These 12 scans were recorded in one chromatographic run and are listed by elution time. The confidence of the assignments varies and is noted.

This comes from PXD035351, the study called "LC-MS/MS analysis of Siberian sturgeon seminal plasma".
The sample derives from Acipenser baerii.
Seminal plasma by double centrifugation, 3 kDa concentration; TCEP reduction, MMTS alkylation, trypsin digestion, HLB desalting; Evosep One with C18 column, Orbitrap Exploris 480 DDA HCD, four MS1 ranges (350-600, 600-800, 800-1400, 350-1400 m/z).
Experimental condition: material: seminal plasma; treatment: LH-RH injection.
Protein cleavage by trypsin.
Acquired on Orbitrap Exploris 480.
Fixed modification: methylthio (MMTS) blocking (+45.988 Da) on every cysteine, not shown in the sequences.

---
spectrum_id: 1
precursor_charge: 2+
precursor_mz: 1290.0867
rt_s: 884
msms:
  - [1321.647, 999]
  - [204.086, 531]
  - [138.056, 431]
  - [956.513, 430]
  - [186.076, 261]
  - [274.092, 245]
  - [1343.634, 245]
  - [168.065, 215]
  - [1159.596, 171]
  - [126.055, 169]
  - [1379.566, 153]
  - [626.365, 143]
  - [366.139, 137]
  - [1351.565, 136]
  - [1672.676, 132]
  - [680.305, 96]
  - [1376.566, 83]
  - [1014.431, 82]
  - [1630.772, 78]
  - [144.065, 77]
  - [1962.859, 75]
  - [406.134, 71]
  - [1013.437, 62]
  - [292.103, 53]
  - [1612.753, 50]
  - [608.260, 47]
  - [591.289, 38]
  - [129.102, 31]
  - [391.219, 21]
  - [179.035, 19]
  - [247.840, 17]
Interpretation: not identified

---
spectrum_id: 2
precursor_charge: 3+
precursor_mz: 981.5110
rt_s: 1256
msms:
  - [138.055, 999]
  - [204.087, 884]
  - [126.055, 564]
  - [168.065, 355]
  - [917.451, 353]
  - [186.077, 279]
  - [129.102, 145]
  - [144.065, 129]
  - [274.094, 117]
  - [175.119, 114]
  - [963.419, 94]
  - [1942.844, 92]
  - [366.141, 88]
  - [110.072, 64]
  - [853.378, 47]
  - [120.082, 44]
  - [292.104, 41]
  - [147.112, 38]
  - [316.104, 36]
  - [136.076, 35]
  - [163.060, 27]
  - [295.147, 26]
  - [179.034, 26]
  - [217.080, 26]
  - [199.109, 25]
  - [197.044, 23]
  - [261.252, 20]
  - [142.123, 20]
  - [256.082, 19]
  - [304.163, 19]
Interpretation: no reliable match

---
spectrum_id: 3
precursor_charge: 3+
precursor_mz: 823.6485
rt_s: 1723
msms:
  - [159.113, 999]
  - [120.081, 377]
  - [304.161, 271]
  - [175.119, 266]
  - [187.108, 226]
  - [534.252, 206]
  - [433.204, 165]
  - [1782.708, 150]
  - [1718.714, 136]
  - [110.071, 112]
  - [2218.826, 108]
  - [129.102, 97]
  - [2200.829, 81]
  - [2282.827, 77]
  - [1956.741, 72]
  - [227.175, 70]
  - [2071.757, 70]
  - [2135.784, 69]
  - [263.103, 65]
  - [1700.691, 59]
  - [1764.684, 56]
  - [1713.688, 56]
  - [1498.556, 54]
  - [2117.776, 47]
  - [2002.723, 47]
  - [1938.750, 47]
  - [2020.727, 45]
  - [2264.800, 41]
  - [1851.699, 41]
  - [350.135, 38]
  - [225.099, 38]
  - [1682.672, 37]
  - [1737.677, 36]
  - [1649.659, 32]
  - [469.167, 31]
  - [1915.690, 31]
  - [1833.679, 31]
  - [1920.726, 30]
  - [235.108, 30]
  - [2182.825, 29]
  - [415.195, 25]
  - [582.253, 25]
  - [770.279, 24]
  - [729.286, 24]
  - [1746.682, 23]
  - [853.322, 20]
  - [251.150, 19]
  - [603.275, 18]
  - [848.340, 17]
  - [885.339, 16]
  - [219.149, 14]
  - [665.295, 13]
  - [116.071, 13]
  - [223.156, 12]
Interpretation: no peptide assigned

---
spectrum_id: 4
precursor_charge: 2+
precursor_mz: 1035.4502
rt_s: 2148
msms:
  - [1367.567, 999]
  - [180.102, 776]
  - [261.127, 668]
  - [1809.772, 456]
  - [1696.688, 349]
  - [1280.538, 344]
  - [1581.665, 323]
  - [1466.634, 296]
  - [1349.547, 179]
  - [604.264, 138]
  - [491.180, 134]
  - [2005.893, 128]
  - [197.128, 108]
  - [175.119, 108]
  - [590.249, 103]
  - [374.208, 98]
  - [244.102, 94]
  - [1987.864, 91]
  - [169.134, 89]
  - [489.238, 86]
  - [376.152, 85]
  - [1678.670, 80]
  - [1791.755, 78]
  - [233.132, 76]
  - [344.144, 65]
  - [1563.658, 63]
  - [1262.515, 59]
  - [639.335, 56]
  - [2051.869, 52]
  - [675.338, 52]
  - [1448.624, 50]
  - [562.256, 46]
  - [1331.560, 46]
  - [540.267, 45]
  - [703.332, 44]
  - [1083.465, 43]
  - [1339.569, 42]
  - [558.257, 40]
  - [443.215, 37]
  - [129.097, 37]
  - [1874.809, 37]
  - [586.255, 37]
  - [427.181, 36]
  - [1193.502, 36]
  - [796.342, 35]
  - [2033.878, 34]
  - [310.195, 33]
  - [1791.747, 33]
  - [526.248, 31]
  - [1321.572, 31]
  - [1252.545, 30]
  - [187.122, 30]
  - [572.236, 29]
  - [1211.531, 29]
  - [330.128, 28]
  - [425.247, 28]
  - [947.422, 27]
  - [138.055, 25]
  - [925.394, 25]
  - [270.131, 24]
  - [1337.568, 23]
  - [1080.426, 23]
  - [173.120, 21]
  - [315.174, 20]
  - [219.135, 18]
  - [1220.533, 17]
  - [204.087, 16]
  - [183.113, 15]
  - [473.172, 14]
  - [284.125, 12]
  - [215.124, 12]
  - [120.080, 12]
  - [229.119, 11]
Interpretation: no peptide assigned

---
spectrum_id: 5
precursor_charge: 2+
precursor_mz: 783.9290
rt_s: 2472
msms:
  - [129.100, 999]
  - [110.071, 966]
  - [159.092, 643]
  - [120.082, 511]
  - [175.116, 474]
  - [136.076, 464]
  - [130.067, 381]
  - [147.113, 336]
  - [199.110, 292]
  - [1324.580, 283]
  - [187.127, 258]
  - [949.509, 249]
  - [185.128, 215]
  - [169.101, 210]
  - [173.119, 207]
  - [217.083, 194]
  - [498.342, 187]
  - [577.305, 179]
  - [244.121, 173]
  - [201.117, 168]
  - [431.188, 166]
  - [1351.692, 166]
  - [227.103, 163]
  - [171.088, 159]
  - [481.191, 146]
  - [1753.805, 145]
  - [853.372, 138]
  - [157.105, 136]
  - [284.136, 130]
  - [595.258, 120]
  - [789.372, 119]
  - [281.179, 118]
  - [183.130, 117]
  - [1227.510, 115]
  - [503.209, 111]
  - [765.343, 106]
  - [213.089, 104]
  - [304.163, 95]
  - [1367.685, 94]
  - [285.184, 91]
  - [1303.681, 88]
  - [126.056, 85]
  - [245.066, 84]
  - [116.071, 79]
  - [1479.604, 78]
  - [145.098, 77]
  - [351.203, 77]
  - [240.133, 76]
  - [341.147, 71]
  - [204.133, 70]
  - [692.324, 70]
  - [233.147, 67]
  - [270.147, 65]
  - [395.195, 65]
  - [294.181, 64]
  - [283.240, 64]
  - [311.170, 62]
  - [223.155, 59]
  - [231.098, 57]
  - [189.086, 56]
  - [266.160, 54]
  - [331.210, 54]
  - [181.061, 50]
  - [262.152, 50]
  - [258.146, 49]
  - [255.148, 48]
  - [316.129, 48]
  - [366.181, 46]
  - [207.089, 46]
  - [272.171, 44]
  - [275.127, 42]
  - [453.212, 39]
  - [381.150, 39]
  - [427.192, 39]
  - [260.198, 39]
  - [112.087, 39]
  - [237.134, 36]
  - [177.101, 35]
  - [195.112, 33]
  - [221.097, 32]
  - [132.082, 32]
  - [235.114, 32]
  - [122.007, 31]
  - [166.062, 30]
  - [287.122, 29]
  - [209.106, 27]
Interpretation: unassigned

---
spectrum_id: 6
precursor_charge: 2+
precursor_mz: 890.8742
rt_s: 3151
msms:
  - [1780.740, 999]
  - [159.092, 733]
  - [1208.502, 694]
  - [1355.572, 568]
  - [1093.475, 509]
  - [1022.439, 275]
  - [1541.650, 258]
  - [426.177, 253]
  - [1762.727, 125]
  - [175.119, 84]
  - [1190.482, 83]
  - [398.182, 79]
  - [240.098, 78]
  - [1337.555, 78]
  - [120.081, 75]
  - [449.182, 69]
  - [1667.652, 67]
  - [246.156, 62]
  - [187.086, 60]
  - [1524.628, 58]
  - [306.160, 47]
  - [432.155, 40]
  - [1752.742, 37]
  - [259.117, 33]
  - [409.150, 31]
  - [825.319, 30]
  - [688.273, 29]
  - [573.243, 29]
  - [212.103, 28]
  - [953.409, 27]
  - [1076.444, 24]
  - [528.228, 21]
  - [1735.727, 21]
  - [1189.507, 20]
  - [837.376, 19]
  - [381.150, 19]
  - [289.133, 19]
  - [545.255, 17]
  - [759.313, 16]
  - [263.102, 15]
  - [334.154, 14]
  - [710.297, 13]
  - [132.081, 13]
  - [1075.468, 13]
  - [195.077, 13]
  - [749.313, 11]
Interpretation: (ac)-MENRGEESDTASQER [toss-up]
Annotated peaks: 175.119 (y1+); 1022.439 (y9+); 1208.502 (y11+); 573.243 (b4+); 759.313 (b6+); 1190.482 (y11-H2O+); 1780.740 (p+)

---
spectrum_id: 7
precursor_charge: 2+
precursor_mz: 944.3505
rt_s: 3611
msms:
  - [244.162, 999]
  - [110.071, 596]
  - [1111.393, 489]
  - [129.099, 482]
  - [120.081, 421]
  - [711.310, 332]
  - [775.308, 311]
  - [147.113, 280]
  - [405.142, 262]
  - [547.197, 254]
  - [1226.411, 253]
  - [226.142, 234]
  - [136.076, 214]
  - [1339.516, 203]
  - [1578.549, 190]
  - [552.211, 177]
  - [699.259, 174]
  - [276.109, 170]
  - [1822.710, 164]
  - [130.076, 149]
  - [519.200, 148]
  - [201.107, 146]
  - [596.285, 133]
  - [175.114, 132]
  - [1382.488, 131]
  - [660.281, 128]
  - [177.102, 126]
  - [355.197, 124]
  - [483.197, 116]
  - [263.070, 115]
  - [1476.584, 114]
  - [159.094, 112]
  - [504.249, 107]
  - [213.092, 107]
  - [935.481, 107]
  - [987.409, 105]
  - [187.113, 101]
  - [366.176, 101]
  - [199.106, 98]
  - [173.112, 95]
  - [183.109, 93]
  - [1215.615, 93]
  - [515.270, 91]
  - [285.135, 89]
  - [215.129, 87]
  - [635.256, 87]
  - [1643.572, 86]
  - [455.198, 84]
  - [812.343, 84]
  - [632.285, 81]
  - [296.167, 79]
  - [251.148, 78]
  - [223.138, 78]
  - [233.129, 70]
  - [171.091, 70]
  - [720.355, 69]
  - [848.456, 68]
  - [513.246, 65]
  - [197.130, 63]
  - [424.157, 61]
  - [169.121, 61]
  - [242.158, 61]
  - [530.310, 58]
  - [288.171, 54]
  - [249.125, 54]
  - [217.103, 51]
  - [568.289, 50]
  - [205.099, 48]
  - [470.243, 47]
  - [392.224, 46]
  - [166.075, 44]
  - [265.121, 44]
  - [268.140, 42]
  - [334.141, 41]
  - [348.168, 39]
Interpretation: MAGLDSSDNSDSDSDEDK [toss-up]
Annotated peaks: 147.113 (y1+); 1111.393 (y10+); 1226.411 (y11+); 1382.488 (b14+); 547.197 (y10-H2O++)

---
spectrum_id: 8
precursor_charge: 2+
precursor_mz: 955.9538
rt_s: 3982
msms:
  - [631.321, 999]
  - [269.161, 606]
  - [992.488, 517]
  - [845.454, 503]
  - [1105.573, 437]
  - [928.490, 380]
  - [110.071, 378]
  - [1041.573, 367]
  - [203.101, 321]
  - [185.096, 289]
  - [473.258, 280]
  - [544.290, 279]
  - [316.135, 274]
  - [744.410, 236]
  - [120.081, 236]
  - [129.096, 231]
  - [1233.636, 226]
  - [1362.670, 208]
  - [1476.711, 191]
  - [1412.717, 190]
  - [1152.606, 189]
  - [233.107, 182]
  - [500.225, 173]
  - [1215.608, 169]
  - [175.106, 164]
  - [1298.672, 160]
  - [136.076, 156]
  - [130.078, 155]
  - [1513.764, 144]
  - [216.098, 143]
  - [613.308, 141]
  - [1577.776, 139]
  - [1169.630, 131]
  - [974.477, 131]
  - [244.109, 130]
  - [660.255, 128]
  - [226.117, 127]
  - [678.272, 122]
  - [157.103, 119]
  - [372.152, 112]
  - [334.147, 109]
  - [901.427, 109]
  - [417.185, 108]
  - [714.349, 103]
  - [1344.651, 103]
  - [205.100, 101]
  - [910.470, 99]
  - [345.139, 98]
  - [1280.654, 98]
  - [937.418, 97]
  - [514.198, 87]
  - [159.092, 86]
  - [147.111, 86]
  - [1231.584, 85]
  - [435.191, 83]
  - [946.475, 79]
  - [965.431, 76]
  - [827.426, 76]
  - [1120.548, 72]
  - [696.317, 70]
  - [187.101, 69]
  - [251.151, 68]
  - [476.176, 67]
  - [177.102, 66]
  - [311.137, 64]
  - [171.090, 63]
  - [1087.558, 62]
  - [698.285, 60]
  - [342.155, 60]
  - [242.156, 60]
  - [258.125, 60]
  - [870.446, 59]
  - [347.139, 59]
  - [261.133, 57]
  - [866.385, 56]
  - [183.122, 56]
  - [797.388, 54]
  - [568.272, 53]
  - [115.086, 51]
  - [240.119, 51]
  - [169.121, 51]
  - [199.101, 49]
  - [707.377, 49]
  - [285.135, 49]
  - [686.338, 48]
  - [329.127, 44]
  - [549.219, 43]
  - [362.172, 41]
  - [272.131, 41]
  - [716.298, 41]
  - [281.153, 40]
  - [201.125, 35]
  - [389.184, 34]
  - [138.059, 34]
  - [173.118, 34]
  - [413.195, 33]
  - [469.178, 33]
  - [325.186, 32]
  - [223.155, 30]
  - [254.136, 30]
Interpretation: unknown

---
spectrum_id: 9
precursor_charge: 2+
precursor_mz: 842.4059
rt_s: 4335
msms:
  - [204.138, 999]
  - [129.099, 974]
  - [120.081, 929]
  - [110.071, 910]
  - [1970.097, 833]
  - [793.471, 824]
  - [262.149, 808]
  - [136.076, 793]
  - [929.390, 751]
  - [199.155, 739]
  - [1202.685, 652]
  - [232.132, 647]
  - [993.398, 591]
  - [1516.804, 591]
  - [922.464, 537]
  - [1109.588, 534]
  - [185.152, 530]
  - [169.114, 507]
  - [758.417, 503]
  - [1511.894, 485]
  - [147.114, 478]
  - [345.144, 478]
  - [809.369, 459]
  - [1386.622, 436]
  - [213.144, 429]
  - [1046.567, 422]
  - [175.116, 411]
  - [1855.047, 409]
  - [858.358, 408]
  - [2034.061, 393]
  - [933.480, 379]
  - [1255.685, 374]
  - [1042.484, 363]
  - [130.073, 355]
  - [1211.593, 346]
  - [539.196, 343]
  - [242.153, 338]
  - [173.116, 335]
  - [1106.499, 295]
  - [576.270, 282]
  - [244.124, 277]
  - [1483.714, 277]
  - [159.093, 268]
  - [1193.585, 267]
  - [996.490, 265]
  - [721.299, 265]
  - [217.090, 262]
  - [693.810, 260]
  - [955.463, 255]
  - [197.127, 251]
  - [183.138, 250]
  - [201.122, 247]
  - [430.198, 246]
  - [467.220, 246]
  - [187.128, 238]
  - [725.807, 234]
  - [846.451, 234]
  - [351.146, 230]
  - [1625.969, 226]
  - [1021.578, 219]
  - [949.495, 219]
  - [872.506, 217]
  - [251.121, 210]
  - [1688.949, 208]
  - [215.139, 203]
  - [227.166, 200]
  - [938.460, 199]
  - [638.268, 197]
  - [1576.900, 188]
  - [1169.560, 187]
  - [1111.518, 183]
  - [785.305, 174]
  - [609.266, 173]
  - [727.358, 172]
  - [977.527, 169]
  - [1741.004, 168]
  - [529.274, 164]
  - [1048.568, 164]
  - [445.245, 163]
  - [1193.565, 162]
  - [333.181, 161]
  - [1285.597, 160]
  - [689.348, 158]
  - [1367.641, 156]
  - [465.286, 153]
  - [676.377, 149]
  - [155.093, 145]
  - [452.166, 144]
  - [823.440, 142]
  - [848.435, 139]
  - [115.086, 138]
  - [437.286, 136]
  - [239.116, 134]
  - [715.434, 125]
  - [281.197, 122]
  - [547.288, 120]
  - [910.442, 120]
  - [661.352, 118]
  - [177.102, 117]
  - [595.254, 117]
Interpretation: no confident match

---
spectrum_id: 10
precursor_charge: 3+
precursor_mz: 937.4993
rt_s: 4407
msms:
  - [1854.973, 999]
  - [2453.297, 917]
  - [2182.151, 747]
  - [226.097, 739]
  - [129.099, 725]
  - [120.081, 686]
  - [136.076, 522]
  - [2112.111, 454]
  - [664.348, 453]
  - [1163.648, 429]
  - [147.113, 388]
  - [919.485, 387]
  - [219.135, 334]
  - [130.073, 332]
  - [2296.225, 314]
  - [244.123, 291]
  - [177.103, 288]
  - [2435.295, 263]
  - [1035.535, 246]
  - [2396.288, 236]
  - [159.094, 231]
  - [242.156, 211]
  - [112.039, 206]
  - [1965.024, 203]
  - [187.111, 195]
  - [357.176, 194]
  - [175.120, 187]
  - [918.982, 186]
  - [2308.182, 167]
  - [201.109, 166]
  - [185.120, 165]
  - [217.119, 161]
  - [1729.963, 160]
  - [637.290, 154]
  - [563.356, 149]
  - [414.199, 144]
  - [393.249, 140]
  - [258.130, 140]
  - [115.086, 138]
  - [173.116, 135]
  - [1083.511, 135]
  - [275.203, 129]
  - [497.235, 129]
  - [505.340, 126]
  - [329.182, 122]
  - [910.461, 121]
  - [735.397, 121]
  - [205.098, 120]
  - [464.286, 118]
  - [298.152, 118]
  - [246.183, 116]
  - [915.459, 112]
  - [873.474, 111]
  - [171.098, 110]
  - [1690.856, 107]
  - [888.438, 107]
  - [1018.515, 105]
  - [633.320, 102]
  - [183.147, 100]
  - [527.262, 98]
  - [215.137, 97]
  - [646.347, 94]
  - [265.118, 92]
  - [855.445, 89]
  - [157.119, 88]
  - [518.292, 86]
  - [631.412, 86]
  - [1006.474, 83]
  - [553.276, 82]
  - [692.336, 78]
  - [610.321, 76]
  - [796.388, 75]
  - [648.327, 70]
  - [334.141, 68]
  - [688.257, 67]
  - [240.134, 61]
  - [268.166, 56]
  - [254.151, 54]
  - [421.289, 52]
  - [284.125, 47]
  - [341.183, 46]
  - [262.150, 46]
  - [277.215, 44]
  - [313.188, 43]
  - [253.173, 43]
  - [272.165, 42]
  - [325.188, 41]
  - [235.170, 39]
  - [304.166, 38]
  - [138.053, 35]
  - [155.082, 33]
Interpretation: (ac)-SNLGTLAFDEYGRPFIIIKDQDKK [very likely]
Intensity explained: 21%; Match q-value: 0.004
Annotated peaks: 147.113 (y1+); 275.203 (y2+); 518.292 (y4+); 633.320 (y5+); 1965.024 (y16+); 2112.111 (y17+); 2296.225 (y19+); 357.176 (b3+); 414.199 (b4+); 497.235 (b5-H2O+); 610.321 (b6-H2O+); 329.182 (a3+); 334.141 (int(AFD)); 120.081 (F immonium); 136.076 (Y immonium)

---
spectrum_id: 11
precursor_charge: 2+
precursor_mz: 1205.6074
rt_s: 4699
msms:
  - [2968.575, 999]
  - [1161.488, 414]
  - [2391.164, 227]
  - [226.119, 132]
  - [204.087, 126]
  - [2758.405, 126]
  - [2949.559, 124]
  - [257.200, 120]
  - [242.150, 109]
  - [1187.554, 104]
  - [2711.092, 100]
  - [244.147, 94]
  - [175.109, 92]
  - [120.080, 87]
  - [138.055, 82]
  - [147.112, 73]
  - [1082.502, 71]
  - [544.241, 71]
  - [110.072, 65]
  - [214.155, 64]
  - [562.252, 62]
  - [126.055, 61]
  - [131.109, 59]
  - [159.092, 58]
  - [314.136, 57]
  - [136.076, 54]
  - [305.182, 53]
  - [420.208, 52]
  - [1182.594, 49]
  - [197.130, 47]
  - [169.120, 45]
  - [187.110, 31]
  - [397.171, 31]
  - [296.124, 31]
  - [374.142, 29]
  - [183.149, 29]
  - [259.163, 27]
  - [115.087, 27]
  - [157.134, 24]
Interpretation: not identified

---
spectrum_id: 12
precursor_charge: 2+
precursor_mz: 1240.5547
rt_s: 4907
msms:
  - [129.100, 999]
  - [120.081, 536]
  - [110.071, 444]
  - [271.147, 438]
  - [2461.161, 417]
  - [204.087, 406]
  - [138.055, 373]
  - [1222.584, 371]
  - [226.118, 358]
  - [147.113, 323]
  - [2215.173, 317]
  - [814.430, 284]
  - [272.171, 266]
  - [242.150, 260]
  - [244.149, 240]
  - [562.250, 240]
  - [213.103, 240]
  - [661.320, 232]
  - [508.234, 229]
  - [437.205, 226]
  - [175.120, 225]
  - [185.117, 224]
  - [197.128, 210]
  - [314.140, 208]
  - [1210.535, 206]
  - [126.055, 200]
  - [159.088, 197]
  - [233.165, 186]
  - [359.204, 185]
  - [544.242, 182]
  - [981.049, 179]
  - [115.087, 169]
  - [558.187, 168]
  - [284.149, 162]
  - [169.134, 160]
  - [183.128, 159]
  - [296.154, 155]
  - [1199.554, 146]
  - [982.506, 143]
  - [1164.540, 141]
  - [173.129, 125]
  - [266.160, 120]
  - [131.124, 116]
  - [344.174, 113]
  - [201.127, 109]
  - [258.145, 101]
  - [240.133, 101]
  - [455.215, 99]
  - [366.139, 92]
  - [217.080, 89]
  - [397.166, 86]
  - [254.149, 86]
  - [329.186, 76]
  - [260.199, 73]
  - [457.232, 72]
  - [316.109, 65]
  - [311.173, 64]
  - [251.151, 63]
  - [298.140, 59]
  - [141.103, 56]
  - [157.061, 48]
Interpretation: unidentified